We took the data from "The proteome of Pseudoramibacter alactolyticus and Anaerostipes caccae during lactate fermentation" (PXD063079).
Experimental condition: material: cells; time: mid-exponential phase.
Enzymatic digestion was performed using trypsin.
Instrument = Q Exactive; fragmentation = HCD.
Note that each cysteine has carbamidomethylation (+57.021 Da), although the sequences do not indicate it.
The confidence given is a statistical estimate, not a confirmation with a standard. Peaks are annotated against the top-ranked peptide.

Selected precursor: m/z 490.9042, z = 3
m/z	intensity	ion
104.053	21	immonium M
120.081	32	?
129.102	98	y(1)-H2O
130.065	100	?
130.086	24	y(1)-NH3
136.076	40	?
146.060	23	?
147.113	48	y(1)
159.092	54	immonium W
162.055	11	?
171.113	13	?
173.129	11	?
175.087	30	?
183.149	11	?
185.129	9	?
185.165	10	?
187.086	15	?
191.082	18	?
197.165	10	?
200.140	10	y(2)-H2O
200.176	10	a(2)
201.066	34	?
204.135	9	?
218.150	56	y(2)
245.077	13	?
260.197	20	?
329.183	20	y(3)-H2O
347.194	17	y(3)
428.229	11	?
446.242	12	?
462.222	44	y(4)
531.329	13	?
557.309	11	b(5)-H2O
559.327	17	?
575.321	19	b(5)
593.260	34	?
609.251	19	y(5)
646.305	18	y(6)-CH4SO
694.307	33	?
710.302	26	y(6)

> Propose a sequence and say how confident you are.
KVM(+15.99)SLWTM(+15.99)DEAK (strong, 95%)

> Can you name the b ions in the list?
b5.

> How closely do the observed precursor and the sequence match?
m/z (calc) = 490.9038; error = +0.9 ppm.

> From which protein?
Phosphoenolpyruvate-protein phosphotransferase (ptsP, B0MJA7, Anaerostipes caccae), residues 533 to 544.